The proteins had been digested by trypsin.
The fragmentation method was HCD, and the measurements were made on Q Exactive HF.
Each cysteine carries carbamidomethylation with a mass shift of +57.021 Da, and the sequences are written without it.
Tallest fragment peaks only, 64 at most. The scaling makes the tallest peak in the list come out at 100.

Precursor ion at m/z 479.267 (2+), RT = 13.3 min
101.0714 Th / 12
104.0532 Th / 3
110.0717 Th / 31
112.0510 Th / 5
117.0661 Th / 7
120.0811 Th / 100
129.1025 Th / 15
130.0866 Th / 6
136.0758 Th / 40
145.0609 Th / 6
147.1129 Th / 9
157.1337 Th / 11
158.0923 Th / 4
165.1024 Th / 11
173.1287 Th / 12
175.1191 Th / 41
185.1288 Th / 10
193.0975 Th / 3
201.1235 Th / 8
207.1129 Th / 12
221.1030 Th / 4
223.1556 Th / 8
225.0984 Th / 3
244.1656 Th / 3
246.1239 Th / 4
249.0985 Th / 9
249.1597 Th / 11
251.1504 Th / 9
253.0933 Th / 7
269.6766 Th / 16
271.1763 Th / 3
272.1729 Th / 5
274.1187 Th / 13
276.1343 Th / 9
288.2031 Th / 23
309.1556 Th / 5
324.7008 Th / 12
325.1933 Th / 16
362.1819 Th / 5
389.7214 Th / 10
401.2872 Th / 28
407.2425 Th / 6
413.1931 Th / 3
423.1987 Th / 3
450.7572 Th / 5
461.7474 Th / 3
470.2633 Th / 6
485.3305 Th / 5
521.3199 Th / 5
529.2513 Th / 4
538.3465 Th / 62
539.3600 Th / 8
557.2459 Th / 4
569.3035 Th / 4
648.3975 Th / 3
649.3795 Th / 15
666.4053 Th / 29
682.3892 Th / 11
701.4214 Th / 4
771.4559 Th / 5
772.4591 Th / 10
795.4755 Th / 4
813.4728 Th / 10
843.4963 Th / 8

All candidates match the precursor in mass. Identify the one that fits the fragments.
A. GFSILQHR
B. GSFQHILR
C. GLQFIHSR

B fits best.

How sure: very strong
Interpreted peaks:
| m/z | ion |
|---|---|
| 175.1191 | y1 |
| 288.2031 | y2 |
| 401.2872 | y3 |
| 538.3465 | y4 |
| 269.6766 | y4^2 |
| 666.4053 | y5 |
| 813.4728 | y6 |
| 407.2425 | y6^2 |
| 450.7572 | y7^2 |
| 145.0609 | b2 |
| 557.2459 | b5 |
| 158.0923 | y1-NH3 |
| 271.1763 | y2-NH3 |
| 521.3199 | y4-NH3 |
| 649.3795 | y5-NH3 |
| 325.1933 | y5-NH3^2 |
| 274.1187 | b3-H2O |
| 117.0661 | a2 |
| 529.2513 | a5 |
| 470.2633 | precursor-H2O^2 |
| 223.1556 | internal HI-CO |
| 251.1504 | internal HI |
| 276.1343 | internal FQ |
| 413.1931 | internal FQH |
| 101.0714 | imm Q |
| 110.0717 | imm H |
| 120.0811 | imm F |